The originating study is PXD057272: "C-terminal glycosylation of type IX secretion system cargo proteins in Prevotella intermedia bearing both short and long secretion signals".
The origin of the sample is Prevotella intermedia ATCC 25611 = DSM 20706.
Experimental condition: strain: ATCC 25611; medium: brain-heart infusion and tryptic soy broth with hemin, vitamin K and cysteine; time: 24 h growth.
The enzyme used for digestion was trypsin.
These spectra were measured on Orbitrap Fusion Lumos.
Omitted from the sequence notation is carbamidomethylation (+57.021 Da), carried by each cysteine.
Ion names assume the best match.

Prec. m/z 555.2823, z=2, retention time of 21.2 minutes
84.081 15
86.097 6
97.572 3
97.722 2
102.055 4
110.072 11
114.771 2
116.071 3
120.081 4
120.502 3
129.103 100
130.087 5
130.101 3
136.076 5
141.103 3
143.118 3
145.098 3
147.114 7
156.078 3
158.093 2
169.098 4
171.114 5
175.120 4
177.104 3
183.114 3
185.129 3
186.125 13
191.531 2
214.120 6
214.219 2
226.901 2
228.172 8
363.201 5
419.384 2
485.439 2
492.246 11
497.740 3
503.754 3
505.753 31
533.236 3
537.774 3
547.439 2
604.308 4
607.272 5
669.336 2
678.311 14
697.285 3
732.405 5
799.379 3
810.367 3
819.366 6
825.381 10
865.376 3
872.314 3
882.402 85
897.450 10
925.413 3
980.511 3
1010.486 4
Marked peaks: 175.120 (y1 +R), 363.201 (y3 +TS), 492.246 (y4 +E), 607.272 (y5 +D), 678.311 (y6 +A), 825.381 (y7 +F), 882.402 (y8 +G), 505.753 (y9++ +K), 228.172 (b2 +VK), 158.093 (y1-NH3), 865.376 (y8-NH3), 84.081 (Imm-K-NH3), 102.055 (Imm-E), 120.081 (Imm-F)
Top hit: VKGFADETSR (99%)
Modifications: none
Formula: C47H76N14O17
Mass error: -1.1 ppm
Bonds covered: 8 of 9
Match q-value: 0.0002
Precursor neutral mass: 1108.550 Da
Specificity: one end was not made by the enzyme